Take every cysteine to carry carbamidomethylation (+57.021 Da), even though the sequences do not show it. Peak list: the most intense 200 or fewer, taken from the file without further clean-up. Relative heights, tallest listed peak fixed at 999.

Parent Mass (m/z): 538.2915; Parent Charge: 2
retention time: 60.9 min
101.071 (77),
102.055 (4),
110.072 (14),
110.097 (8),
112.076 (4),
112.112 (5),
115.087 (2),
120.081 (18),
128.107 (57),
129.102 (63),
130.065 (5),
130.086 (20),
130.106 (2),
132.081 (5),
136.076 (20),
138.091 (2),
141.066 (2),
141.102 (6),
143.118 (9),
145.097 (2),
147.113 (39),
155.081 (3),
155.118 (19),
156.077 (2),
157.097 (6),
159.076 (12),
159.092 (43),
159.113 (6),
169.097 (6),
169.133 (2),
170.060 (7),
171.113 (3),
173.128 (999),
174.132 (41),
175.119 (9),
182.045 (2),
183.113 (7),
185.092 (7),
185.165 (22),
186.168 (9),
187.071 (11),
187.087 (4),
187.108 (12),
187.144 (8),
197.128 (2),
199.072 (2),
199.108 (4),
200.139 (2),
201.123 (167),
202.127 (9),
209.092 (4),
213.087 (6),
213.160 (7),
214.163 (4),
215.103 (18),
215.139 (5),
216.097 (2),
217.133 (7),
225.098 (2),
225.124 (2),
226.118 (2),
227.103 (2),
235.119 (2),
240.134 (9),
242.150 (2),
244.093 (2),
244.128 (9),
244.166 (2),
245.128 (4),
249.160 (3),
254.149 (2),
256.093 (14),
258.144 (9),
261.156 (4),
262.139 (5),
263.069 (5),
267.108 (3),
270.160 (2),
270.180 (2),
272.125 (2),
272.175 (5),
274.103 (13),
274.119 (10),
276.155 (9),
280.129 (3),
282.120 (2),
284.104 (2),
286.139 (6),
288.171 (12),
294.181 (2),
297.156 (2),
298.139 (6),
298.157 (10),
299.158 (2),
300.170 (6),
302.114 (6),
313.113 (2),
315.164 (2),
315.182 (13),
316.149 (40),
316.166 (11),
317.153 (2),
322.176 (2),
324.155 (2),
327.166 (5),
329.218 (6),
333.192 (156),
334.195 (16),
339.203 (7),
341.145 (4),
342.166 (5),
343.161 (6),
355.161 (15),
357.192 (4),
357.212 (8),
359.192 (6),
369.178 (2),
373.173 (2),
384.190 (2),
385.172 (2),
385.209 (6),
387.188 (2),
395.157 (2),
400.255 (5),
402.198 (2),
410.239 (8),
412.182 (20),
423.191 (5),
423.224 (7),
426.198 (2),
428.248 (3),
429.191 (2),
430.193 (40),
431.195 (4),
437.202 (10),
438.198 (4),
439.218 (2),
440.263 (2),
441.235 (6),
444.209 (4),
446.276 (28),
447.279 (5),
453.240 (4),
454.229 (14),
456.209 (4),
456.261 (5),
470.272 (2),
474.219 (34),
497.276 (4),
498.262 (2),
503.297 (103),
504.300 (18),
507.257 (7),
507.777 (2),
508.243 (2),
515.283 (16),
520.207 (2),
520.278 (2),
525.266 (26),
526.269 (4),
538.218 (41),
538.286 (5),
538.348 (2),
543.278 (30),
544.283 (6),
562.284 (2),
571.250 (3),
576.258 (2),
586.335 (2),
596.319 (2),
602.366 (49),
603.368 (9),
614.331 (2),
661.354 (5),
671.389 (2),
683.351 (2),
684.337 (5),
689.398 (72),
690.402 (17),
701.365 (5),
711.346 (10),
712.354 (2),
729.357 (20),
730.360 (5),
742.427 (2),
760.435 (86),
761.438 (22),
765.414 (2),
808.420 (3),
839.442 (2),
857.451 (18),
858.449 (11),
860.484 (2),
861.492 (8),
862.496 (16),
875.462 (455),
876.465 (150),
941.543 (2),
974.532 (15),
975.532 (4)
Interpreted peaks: 147.113 y1 +K | 333.192 y2 +W | 446.276 y3 +L | 503.297 y4 +G | 602.366 y5 +V | 689.398 y6 +S | 760.435 y7 +A | 875.462 y8 +D | 974.532 y9 +V | 201.123 b2 +TV | 316.149 b3 +D | 387.188 b4 +A | 474.219 b5 +S | 129.102 y1-H2O | 130.086 y1-NH3 | 315.182 y2-H2O | 316.166 y2-NH3 | 671.389 y6-H2O | 742.427 y7-H2O | 857.451 y8-H2O | 183.113 b2-H2O | 298.139 b3-H2O | 369.178 b4-H2O | 456.209 b5-H2O | 173.128 a2 | 359.192 a4 | 141.066 internal AS-H2O | 143.118 internal GL-CO | 157.097 internal VG | 159.076 internal AS | 159.113 internal SV-CO | 169.097 internal SV-H2O | 171.113 internal GL | 187.071 internal DA | 187.108 internal SV | 215.103 internal VD | 226.118 internal SVG-H2O | 240.134 internal ASV-H2O | 244.128 internal SVG | 256.093 internal DAS-H2O | 258.144 internal ASV | 270.180 internal VGL | 272.175 internal LW-CO | 274.103 internal DAS | 286.139 internal VDA | 300.170 internal LW | 315.164 internal ASVG | 357.192 internal GLW | 357.212 internal SVGL | 373.173 internal VDAS | 456.261 internal VGLW | 159.092 W immonium | 130.106 y1-H2O M+1 | 174.132 a2 M+1 | 202.127 b2 M+1 | 317.153 b3 M+1 | 334.195 y2 M+1 | 447.279 y3 M+1 | 504.300 y4 M+1 | 603.368 y5 M+1 | 690.402 y6 M+1 | 761.438 y7 M+1 | 858.449 y8-H2O M+1 | 876.465 y8 M+1 | 975.532 y9 M+1
Peptide call: TVDASVGLWK, confident, 99%
Precursor mass error: -2.3 ppm
Intensity explained: 76%
Backbone bonds with an ion: 9 of 9
Species: Homo sapiens
Neutral mass: 1074.568 Da
Order not shown by the fragments: none

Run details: Sample source (organism): Homo sapiens. Peptides were fragmented with HCD.